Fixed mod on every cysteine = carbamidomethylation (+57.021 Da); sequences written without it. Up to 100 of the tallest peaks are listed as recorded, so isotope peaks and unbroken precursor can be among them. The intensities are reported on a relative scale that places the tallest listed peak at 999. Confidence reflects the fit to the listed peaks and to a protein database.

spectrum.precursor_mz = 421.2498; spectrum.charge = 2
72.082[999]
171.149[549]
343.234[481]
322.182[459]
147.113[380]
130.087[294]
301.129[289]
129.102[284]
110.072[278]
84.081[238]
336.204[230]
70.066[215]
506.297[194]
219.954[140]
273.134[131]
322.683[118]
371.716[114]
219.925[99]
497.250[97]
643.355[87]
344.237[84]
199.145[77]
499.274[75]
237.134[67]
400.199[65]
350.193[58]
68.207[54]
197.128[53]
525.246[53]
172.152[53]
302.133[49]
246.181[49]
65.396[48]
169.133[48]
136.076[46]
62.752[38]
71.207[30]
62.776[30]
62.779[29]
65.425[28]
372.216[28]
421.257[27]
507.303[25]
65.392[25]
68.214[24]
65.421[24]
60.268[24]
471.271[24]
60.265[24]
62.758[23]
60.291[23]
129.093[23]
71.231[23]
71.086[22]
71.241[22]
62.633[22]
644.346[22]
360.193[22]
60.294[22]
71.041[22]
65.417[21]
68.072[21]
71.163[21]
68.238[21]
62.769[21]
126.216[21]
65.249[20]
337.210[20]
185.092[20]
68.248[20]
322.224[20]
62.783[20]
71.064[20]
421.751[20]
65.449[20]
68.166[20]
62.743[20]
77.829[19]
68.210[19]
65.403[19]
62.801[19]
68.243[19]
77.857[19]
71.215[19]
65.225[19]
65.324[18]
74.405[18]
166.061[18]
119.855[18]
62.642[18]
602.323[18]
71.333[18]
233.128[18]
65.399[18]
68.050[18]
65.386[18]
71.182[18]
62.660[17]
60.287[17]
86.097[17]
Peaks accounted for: 147.11 [y1 +K] | 246.18 [y2 +V] | 343.23 [y3 +P] | 506.30 [y4 +Y] | 643.36 [y5 +H] | 322.18 [y5^2] | 371.72 [y6^2 +V] | 199.15 [b2 +VV] | 336.20 [b3 +H] | 129.10 [y1-H2O] | 130.09 [y1-NH3] | 171.15 [a2] | 169.13 [internal PV-CO] | 197.13 [internal PV] | 237.13 [internal VH] | 273.13 [internal HY-CO] | 301.13 [internal HY] | 360.19 [internal YPV] | 400.20 [internal VHY] | 497.25 [internal VHYP] | 70.07 [imm P] | 72.08 [imm V] | 84.08 [imm K-NH3] | 110.07 [imm H] | 136.08 [imm Y] | 172.15 [a2+i] | 302.13 [internal HY+i] | 322.68 [y5^2+i] | 337.21 [b3+i] | 344.24 [y3+i] | 372.22 [y6^2+i] | 507.30 [y4+i]
Proposed peptide: VVHYPVK
Certainty: very strong
Close rivals: none close
Modifications: none
Elemental formula: C41H64N10O9
Calculated mass: 840.4858 Da
Mass error: -0.9 ppm
Explained intensity: 77%
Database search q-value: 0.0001
Taxon: Drosophila melanogaster
Neutral mass: 840.485 Da

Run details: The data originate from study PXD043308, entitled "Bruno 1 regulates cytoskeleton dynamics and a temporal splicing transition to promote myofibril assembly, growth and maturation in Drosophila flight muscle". The sample under study is from Drosophila melanogaster. Sample conditions: material: flight muscle. Proteins were cut into peptides with trypsin. Spectra were acquired by HCD fragmentation; the instrument was Q Exactive HF.